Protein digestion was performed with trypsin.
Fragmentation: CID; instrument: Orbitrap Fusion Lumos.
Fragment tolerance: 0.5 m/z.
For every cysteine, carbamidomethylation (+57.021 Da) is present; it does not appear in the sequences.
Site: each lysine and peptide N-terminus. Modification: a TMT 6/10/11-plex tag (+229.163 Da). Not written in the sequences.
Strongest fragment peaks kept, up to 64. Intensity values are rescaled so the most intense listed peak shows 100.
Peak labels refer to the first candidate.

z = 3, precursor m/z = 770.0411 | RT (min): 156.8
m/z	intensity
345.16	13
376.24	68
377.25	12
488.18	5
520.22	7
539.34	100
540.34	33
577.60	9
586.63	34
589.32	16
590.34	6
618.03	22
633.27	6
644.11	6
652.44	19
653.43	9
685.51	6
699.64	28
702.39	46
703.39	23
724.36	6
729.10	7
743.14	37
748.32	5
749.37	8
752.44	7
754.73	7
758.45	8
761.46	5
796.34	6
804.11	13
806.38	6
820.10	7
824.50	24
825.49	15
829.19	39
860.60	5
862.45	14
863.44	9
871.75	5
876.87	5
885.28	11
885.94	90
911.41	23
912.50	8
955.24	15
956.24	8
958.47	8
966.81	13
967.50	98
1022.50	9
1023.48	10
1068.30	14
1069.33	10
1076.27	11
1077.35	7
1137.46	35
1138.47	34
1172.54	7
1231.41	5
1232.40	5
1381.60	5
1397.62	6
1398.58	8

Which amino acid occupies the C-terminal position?
Lysine, symbol K.

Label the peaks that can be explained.
345.16 = b1; 376.24 = y1; 377.25 = y1 M+1; 539.34 = y2; 540.34 = y2 M+1; 586.63 = y8++; 589.32 = b3; 590.34 = b3 M+1; 618.03 = b8++; 644.11 = y9++; 652.44 = y3; 653.43 = y3 M+1; 699.64 = b9++; 702.39 = b4; 703.39 = b4 M+1; 743.14 = b10++; 749.37 = y4-H2O; 804.11 = y11++; 806.38 = y5-H2O; 824.50 = y5; 825.49 = y5 M+1; 829.19 = b12++; 860.60 = y12++; 862.45 = b5; 863.44 = b5 M+1; 885.28 = b13++; 911.41 = y6; 912.50 = y6 M+1; 966.81 = b14++; 1022.50 = b6; 1137.46 = b7; 1397.62 = b9

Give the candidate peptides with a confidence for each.
DPFLCCDPYSGDLYK
Est. probability: 99%

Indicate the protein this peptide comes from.
Kelch repeat and BTB domain-containing protein 6 (KBTBD6, Q86V97), residues 354 to 368.

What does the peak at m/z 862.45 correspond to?
m/z 862.45 is due to b5, that is, the first 5 residues (DPFLC), charge 1+.